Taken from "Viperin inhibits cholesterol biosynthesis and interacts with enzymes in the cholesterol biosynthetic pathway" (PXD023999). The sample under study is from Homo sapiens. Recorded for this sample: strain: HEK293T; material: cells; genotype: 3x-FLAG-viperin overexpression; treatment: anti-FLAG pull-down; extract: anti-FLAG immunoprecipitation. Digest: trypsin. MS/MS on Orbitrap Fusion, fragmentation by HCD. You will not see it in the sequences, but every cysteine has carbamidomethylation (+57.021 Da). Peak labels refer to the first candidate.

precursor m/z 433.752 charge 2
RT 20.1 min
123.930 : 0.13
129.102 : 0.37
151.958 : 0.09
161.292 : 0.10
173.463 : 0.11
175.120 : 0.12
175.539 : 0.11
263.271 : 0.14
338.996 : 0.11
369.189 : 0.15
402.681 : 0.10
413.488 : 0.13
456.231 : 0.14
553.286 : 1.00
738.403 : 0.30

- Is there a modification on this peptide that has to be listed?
  No.

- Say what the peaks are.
  175.12 -> y1, 456.23 -> y4, 553.29 -> y5, 738.40 -> y7

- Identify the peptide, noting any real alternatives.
  KGKPHGSR
Match confidence: almost certain